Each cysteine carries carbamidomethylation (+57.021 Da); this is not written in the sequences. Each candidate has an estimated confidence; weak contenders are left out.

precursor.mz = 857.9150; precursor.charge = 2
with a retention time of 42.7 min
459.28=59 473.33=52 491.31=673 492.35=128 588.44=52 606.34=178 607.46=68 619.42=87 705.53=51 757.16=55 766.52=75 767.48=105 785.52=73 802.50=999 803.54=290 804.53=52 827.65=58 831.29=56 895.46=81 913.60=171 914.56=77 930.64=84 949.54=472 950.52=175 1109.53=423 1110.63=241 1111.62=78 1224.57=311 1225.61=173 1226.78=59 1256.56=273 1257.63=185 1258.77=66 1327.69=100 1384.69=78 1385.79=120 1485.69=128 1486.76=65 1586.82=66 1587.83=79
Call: KTTGAFCFPVDSQTR (near certain, 99%)
Share of listed intensity explained: 85%
Backbone bonds with an ion: 10 of 14
Assignments: 459.28 b5, 473.33 y4-H2O, 491.31 y4, 492.35 y4 13C, 588.44 b6-H2O, 606.34 y5 or b6, 705.53 y6, 766.52 b7, 802.50 y7, 803.54 y7 13C, 895.46 b8-H2O, 913.60 b8, 914.56 b8 13C, 949.54 y8, 950.52 y8 13C, 1109.53 y9, 1110.63 y9 13C, 1224.57 b11, 1225.61 b11 13C, 1256.56 y10, 1257.63 y10 13C, 1327.69 y11, 1384.69 y12, 1485.69 y13, 1486.76 y13 13C, 1586.82 y14, 1587.83 y14 13C

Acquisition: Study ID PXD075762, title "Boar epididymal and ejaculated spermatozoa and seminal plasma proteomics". The specimen is from Sus scrofa domesticus. Proteins were cut into peptides with trypsin. Peptides were fragmented with CID and the spectra were recorded on LTQ Orbitrap Velos. Expect fragment mass errors of up to 0.5 m/z.